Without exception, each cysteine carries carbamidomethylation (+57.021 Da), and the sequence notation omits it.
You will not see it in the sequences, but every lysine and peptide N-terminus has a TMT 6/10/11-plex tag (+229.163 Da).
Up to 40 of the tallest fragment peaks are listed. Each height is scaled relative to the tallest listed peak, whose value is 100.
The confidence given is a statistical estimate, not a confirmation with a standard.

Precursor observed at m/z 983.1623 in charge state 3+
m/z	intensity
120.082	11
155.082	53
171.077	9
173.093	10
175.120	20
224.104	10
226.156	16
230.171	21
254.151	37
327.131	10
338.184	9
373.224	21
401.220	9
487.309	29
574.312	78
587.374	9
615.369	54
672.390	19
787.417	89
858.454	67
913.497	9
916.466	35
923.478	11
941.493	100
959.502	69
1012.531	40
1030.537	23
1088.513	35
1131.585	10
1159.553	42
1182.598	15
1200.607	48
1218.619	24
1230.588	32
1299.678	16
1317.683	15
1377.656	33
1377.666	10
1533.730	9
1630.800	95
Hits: {"SGLQGDATATSVPGVFAAGDVQDHVYR": 0.99}
Theoretical neutral mass: 2946.4675 Da
Matched intensity: 90%
Bond coverage: 18 of 26
Precursor neutral mass: 2946.465 Da
Residues whose order the peaks leave open: S1-L3, P13-V15, G19-D20, V21-D23, H24-V25
Annotation:
| m/z | ion |
|---|---|
| 175.12 | y1 |
| 338.18 | y2 |
| 574.31 | y4 |
| 916.47 | y7 |
| 1088.51 | y9 |
| 1159.55 | y10 |
| 1230.59 | y11 |
| 1377.66 | y12 |
| 1630.80 | y15 |
| 487.31 | b3 |
| 615.37 | b4 |
| 672.39 | b5 |
| 787.42 | b6 |
| 858.45 | b7 |
| 959.50 | b8 |
| 1030.54 | b9 |
| 1131.59 | b10 |
| 1218.62 | b11 |
| 1317.68 | b12 |
| 941.49 | b8-H2O |
| 1012.53 | b9-H2O |
| 1200.61 | b11-H2O |
| 1299.68 | b12-H2O |
| 587.37 | a4 |
| 155.08 | int. PG |
| 173.09 | int. AT |
| 254.15 | int. VPG |
| 401.22 | int. PGVF |
| 120.08 | Imm-F |
| 230.17 | intact tag |

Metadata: The material is from Cupriavidus necator H16. The study examines how Cupriavidus necator H16 responds to nitrogen limitation, which induces PHA bioplastic production. Cells were grown 48 h in minimal gluconate medium with full or limited ammonium. They were compared by expression proteomics and by TMT-labelled thermal proteome profiling of intact cells across a heat gradient. Conditions of this sample: strain: H16; material: cells. Protein digestion was performed with trypsin. MS/MS acquired on Q Exactive. Fragment m/z values are singly charged equivalents where a charge could be assigned, and as recorded otherwise.